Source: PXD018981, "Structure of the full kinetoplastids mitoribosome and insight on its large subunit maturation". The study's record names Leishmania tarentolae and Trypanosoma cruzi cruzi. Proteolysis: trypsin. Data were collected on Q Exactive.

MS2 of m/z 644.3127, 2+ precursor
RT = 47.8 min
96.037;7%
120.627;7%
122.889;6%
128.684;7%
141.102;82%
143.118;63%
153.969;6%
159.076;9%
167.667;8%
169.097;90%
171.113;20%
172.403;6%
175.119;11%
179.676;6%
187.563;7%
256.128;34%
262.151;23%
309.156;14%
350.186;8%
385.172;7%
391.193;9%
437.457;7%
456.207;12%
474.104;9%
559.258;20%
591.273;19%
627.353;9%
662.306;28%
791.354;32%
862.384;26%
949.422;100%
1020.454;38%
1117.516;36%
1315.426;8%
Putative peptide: AVPASAEAAEESR
Confidence: high
Not ruled out: none found
Modified residues: none
Elemental formula: C52H86N16O22
Calculated monoisotopic mass: 1286.6103 Da
Error: +0.5 ppm
Explained intensity: 84%
Backbone bonds with an ion: 10 of 12
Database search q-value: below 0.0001
From protein: tRNA pseudouridine synthase A, putative (LtaPh_3616500, A0A640KVS2)
Position in protein: 303-315
Taxon: Leishmania tarentolae
Precursor neutral mass: 1286.611 Da
Residues the ladder does not order: A1-V2, A9-E10
Explained peaks: internal-PA-28 at 141.102; a2 at 143.118; internal-AS at 159.076; internal-PA at 169.097; b2 at 171.113; y1 at 175.119; internal-PAS at 256.128; y2 at 262.151; y3 at 391.193; internal-PASAE at 456.207; y11^2 at 559.258; y5 at 591.273; y6 at 662.306; y7 at 791.354; y8 at 862.384; y9 at 949.422; y10 at 1020.454; y11 at 1117.516